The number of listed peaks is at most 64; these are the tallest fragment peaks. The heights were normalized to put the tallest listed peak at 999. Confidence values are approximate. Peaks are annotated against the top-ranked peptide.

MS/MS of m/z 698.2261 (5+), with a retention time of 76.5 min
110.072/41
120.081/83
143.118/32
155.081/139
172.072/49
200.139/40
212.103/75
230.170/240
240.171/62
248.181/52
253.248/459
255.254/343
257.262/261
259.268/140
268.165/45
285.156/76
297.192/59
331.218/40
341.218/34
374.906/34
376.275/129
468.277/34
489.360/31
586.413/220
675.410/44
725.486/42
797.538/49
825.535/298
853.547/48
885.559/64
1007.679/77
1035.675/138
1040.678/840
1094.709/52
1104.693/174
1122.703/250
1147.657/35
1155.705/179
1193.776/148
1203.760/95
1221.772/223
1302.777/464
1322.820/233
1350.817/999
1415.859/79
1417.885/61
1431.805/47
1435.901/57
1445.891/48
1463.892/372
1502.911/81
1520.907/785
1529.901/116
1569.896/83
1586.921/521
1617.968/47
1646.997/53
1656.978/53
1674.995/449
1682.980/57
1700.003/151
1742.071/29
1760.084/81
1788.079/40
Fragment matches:
1350.817	b8
1040.678	y7
1520.907	b10
1586.921	y12
1302.777	y9
1674.995	b12
1463.892	b9
825.535	b3
1122.703	b6
230.170	cleaved tag
1322.820	a8
1221.772	b7
586.413	y3
1155.705	y8
1104.693	b6-H2O
1700.003	y13
1193.776	a7
155.081	GP internal
1035.675	b5
376.275	y1
1529.901	y11
1203.760	b7-H2O
120.081	imm. F
1569.896	y12-NH3
1760.084	a13
1502.911	b10-H2O
1415.859	y10
1007.679	a5
285.156	LGN internal
212.103	GPG internal
1435.901	a9
1682.980	y13-NH3
1656.978	b12-H2O
1646.997	a12
1094.709	a6
172.072	GN internal
797.538	a3
853.547	y5-NH3
1445.891	b9-H2O
1617.968	b11
268.165	LGP internal
725.486	y4-NH3
110.072	imm. H
331.218	b1
1788.079	b13
341.218	GILG internal
374.906	b6+++
468.277	b2
489.360	y2
Shortlist: {"[TMT6plex]-THK[TMT6plex]PLSVELGPGILGNIFDGIQRPLK[TMT6plex]": "99%"}
Molecular formula: C152[13C]12H271N38[15N]3O41
Calculated mass: 3486.0695 Da
Precursor error: +7.1 ppm
Explained intensity: 83%
Cleavages seen: 21 of 25
From protein: V-type proton ATPase catalytic subunit A (KIW84_076861, A0A9D4VYX9)
Measured neutral mass: 3486.094 Da
Stretches of unproven order: P4-L5, G20-R23

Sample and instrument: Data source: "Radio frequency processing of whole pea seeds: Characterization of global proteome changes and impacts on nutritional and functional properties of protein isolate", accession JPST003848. The sample is from Lathyrus oleraceus subsp. oleraceus. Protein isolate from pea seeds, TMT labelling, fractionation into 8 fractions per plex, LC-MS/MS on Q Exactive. Sample conditions: material: seed protein isolate. Proteins were subjected to digestion with trypsin. Acquisition instrument: Q Exactive.